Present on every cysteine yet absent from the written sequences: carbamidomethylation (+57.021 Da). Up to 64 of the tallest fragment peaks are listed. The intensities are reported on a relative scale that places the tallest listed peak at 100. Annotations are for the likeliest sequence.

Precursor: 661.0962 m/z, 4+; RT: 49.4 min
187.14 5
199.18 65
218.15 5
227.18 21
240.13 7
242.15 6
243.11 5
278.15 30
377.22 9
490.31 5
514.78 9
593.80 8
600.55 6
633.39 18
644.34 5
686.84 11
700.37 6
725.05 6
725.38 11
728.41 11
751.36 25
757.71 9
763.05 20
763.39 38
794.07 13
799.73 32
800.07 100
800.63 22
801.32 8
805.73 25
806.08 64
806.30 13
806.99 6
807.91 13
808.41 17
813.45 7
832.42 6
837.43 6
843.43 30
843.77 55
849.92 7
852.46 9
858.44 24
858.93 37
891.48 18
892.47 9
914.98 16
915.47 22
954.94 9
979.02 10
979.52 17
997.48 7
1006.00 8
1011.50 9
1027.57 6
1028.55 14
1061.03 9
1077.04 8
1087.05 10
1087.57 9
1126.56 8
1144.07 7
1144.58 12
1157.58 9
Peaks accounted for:
278.15,y2+
377.22,y3+
490.31,y4+
728.41,y6+
891.48,y7+
1028.55,y8+
514.78,y8++
1157.58,y9+
686.84,y11++
751.36,y12++
807.91,y13++
858.44,y14++
914.98,y15++
979.02,y16++
1087.05,y18++
725.05,y18+++
1144.07,y19++
763.05,y19+++
805.73,y20+++
843.43,y21+++
227.18,b2+
813.45,b7+
1027.57,b9+
832.42,b21+++
1011.50,y8-NH3+
849.92,y14-NH3++
199.18,a2+
242.15,internal LQ
243.11,internal QN
763.39,y19+++ isotope
808.41,y13++ isotope
979.52,y16++ isotope
1144.58,y19++ isotope
Putative peptide: LLQNSEKITIENTEHYTHLVMK
How sure: confident, 99%
Chemical formula: C116H189N31O37S
Calculated monoisotopic mass: 2640.3581 Da
Precursor mass error: -0.9 ppm
Share of listed intensity explained: 49%
Backbone bonds with an ion: 18 of 21
Taxon: Mus musculus
Stretches of unproven order: S5-E6, N12-T13, T17-H18

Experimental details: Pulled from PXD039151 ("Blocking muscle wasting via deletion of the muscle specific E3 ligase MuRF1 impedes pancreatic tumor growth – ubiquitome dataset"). Taxonomy: Mus musculus. Conditions of this sample: material: tibialis anterior muscle (pooled); extract: diGly (K-ε-GG) ubiquitin remnant peptide enrichment. Protease for the digest: trypsin. For these measurements the instrument was Orbitrap Fusion Lumos and fragmentation was done by HCD.